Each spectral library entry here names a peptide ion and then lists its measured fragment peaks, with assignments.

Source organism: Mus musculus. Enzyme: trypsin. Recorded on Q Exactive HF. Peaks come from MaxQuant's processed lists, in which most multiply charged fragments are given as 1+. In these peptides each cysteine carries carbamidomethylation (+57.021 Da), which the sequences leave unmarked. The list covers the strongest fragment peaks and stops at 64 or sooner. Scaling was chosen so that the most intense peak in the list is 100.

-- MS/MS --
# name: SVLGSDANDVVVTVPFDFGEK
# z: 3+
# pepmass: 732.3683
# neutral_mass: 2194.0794
|No.|m/z (Th)|Abundance|label|
|---|---|---|---|
|1|147.113|1|y1+|
|2|159.113|14|a2+|
|3|163.203|1||
|4|173.128|1||
|5|183.113|4||
|6|185.165|1||
|7|185.300|1||
|8|187.108|13|b2+|
|9|190.608|1||
|10|199.180|6||
|11|227.176|3||
|12|236.379|1||
|13|237.294|2||
|14|248.740|1||
|15|282.181|6|b3-H2O+|
|16|299.171|1||
|17|333.177|1|y3+|
|18|334.216|1||
|19|355.193|2||
|20|360.156|3|int(PFD)|
|21|377.323|2||
|22|416.141|2|int(DAND)|
|23|423.258|2||
|24|480.244|4|y4+|
|25|527.319|1||
|26|609.680|1||
|27|685.891|1||
|28|834.816|2||
|29|839.393|100|y7+|
|30|859.383|3|b9+|
|31|938.462|3|y8+|
|32|940.443|4|b10-H2O+|
|33|941.435|2||
|34|948.073|2||
|35|958.450|7|b10+|
|36|1039.509|9|y9+|
|37|1138.576|4|y10+|
|38|1748.823|2||
|39|2109.401|2||
Conf.: confident, 99%